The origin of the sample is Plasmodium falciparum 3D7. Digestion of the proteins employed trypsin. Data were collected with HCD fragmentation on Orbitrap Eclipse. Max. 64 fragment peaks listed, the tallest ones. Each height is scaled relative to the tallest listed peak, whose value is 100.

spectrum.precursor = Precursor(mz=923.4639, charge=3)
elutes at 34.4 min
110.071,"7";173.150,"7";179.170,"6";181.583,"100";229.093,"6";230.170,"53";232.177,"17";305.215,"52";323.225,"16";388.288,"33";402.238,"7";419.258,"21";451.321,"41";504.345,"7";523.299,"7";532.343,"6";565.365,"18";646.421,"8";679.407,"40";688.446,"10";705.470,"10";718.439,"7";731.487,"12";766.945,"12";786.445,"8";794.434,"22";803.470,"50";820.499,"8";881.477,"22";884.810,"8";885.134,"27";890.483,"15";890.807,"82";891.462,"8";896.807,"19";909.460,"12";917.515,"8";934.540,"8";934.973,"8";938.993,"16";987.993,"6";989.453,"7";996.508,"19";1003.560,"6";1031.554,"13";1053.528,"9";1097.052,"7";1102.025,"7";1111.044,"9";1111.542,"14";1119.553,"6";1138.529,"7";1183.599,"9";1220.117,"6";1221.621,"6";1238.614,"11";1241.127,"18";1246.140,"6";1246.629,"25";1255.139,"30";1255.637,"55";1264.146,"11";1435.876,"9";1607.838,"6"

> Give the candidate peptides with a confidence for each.
(tmtpro)-NIRDNNK(tmtpro)S(ph)NDDDNNK(tmtpro) - confident

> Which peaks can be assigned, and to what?
451.321 y1
565.365 y2
679.407 y3
794.434 y4
909.460 y5
1138.529 y7
419.258 b1
532.343 b2
688.446 b3
803.470 b4
402.238 b4^2
917.515 b5
1031.554 b6
786.445 b4-NH3
766.945 b8-H3PO4^2
881.477 b10-H3PO4^2
938.993 b11-H3PO4^2
996.508 b12-H3PO4^2
1053.528 b13-H3PO4^2
504.345 a2
1003.560 a6
890.807 prec-H3PO4^3
305.215 cleaved tag